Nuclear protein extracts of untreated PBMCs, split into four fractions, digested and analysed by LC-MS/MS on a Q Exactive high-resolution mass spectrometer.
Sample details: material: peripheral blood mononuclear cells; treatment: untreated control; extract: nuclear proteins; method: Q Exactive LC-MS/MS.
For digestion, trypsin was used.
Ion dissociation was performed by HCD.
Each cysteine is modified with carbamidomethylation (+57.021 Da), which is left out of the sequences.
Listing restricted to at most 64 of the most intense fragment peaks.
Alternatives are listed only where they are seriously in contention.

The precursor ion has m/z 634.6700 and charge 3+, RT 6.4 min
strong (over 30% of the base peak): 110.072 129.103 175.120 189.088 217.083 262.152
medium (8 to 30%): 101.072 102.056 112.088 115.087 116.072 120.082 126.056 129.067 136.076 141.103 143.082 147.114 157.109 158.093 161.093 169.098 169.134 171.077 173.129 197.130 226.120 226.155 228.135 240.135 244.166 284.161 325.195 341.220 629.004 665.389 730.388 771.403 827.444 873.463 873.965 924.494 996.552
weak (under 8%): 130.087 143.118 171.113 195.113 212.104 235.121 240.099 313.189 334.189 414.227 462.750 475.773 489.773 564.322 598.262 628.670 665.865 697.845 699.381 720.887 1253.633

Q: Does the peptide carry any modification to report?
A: Nope.

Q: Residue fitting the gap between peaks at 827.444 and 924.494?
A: Delta = 97.050; match: proline (P) (residue mass 97.053).

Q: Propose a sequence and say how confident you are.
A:
  RPAPARPTMPPPQVSGSR	strong

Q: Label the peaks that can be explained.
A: 101.072 imm(Q); 112.088 imm(R-NH3); 157.109 y1-H2O; 158.093 y1-NH3; 175.120 y1; 240.135 APA internal; 262.152 y2; 414.227 y8++; 462.750 y9++; 489.773 b9++; 628.670 precursor-H2O+++; 629.004 precursor-NH3+++; 699.381 b13++; 730.388 y7; 827.444 y8; 873.463 y17++; 873.965 y17++ iso1; 924.494 y9; 1253.633 y12

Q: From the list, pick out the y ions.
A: y1, y2, y7, y8, y9, y12 and y17.

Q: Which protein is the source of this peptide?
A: SH3 domain-binding protein 1 (SH3BP1, Q9Y3L3), residues 567 to 584.

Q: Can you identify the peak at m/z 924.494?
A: m/z 924.494 is due to y9, that is, the last 9 residues (PPPQVSGSR), charge 1+.